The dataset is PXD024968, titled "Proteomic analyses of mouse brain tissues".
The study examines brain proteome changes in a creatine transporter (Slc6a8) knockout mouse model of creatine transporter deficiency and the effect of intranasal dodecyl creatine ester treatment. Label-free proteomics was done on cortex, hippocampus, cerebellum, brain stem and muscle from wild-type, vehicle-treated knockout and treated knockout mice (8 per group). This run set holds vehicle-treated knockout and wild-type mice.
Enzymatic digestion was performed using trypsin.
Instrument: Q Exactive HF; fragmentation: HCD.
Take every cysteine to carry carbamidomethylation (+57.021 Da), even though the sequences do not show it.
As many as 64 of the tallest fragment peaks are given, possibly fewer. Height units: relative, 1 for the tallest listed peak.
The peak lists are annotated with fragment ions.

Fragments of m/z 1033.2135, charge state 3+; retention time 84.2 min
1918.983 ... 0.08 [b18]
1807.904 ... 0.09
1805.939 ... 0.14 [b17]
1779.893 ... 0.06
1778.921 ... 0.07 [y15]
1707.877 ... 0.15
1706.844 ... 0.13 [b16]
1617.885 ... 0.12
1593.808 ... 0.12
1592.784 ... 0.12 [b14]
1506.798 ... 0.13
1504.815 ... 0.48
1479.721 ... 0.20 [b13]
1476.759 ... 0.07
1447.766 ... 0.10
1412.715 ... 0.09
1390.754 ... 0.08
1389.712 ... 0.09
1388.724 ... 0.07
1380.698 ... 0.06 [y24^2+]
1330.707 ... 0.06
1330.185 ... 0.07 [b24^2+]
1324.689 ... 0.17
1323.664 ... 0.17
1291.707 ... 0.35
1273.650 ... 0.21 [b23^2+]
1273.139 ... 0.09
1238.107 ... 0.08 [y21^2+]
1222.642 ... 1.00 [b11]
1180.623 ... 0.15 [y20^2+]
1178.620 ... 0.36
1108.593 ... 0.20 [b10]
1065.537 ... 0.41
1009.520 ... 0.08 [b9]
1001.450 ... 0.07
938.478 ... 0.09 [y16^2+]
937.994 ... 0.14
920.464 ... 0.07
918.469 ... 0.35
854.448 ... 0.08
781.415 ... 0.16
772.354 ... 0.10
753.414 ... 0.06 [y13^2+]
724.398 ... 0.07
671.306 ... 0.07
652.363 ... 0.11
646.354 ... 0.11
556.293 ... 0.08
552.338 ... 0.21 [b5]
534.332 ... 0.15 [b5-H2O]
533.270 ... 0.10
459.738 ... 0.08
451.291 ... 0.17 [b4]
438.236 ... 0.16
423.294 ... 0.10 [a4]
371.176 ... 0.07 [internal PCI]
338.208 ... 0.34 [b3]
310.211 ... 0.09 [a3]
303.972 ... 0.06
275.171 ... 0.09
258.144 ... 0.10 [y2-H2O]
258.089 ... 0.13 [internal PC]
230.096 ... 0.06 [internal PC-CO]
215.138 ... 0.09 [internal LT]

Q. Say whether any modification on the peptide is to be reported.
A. Yes; cyclisation to pyroglutamate on the N-terminus.

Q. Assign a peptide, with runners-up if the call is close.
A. [Gln->pyro-Glu]-QLLLTADDRVNPCIGGVILFHETLYEK
Match confidence: 90%

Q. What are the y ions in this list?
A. y13, y15, y16, y20, y21 and y24.